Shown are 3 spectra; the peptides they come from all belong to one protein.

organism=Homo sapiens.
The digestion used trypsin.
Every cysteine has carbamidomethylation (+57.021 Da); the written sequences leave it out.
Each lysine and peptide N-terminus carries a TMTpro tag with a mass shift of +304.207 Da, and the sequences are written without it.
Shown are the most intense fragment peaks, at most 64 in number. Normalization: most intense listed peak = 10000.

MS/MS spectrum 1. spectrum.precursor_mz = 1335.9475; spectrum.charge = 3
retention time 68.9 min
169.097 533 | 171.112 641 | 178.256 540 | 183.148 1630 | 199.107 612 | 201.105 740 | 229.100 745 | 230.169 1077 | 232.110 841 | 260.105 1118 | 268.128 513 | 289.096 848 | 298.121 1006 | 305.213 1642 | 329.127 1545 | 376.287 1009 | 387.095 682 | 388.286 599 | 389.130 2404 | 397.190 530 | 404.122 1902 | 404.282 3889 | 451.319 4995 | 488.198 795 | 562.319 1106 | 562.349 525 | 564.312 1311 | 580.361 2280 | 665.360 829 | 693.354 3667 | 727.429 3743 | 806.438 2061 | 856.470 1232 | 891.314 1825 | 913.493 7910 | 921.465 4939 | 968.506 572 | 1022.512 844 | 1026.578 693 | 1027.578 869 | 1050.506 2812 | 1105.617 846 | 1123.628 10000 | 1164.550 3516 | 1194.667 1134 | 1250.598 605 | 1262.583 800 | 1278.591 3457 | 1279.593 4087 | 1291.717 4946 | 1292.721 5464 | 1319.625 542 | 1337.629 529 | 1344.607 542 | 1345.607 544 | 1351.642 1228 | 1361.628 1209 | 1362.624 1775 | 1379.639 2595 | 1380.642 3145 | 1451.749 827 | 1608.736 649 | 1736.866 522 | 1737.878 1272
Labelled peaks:
| m/z | ion |
|---|---|
| 451.319 | y1 +K |
| 580.361 | y2 +E |
| 727.429 | y3 +F |
| 856.470 | y4 +E |
| 913.493 | y5 +G |
| 1026.578 | y6 +I |
| 1123.628 | y7 +P |
| 562.319 | y7^2 |
| 1194.667 | y8 +A |
| 1291.717 | y9 +P |
| 1451.749 | y10 +C |
| 1736.866 | y13 +PTS |
| 404.282 | b1 +V |
| 564.312 | b2 +C |
| 693.354 | b3 +E |
| 806.438 | b4 +L |
| 921.465 | b5 +D |
| 1050.506 | b6 +E |
| 1164.550 | b7 +N |
| 1278.591 | b8 +N |
| 1379.639 | b9 +T |
| 562.349 | y2-H2O |
| 1105.617 | y7-H2O |
| 1361.628 | b9-H2O |
| 1362.624 | b9-NH3 |
| 376.287 | a1 |
| 665.360 | a3 |
| 1022.512 | a6 |
| 1250.598 | a8 |
| 1351.642 | a9 |
| 169.097 | int PA |
| 171.112 | int IG |
| 199.107 | int TP |
| 201.105 | int PM-CO |
| 229.100 | int PM |
| 232.110 | int CV-CO |
| 260.105 | int CV |
| 289.096 | int CQ |
| 329.127 | int CPA |
| 389.130 | int PMC |
| 404.122 | int CQD |
| 488.198 | int PMCV |
| 305.213 | whole tag |
| 1027.578 | y6+i |
| 1279.593 | b8+i |
| 1292.721 | y9+i |
| 1380.642 | b9+i |
Interpretation: VCELDENNTPMCVCQDPTSCPAPIGEFEK
ID confidence: 99%
Close rivals: none in contention

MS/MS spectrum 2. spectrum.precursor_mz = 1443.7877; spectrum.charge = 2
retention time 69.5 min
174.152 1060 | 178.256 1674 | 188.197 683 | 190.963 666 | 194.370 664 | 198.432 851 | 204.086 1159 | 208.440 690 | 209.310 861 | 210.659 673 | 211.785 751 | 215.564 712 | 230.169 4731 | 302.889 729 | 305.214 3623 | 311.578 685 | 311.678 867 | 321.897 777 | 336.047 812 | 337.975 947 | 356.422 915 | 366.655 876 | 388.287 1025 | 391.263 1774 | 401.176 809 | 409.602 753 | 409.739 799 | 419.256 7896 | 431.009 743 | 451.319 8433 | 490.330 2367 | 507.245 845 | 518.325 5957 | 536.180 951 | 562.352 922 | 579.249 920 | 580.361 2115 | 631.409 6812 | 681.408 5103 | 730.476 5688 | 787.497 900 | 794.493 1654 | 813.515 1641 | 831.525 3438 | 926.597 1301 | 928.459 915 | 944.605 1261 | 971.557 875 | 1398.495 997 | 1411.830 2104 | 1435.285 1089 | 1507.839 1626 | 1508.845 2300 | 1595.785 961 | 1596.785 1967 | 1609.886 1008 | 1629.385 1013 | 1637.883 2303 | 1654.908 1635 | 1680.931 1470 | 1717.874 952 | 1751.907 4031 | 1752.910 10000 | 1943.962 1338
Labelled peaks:
| m/z | ion |
|---|---|
| 451.319 | y1 +K |
| 580.361 | y2 +E |
| 681.408 | y3 +T |
| 794.493 | y4 +L |
| 419.256 | b1 +N |
| 518.325 | b2 +V |
| 631.409 | b3 +L |
| 730.476 | b4 +V |
| 831.525 | b5 +T |
| 944.605 | b6 +L |
| 1507.839 | b10 |
| 1751.907 | b12 +ED |
| 562.352 | y2-H2O |
| 813.515 | b5-H2O |
| 926.597 | b6-H2O |
| 391.263 | a1 |
| 490.330 | a2 |
| 1435.285 | precursor-NH3^2 |
| 401.176 | int ERD |
| 507.245 | int TLYE |
| 305.214 | whole tag |
| 1508.845 | b10+i |
Interpretation: NVLVTLYERDEDNNLLTEK
ID confidence: 99%
Close rivals: none in contention

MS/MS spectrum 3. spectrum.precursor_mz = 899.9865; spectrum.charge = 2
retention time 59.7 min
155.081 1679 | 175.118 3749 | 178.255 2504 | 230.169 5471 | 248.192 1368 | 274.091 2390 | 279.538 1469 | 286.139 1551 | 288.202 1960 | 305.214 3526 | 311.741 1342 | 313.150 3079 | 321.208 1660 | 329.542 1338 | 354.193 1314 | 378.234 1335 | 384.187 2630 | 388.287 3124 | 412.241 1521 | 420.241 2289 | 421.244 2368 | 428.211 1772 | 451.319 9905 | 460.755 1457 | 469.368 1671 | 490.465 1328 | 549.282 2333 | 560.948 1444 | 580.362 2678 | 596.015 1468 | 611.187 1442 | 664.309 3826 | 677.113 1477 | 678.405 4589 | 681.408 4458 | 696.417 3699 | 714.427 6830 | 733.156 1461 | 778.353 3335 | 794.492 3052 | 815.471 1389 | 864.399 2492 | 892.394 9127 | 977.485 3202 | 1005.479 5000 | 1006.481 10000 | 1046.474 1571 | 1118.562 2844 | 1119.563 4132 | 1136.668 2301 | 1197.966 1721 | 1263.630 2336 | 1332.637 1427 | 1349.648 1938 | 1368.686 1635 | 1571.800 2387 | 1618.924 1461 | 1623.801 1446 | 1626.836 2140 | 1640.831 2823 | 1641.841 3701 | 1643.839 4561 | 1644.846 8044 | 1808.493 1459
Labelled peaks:
| m/z | ion |
|---|---|
| 451.319 | y1 +K |
| 580.362 | y2 +E |
| 681.408 | y3 +T |
| 794.492 | y4 +L |
| 420.241 | b1 +D |
| 549.282 | b2 +E |
| 664.309 | b3 +D |
| 778.353 | b4 +N |
| 892.394 | b5 +N |
| 1005.479 | b6 +L |
| 1118.562 | b7 +L |
| 864.399 | a5 |
| 977.485 | a6 |
| 305.214 | whole tag |
Interpretation: DEDNNLLTEK
ID confidence: 99%
Close rivals: none in contention

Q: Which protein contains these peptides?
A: SPARC (SPARC, P09486).

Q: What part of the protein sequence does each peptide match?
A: VCELDENNTPMCVCQDPTSCPAPIGEFEK (82-110), NVLVTLYERDEDNNLLTEK (173-191), DEDNNLLTEK (182-191).

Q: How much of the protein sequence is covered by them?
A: Coverage: 48 of 303 residues, 16%.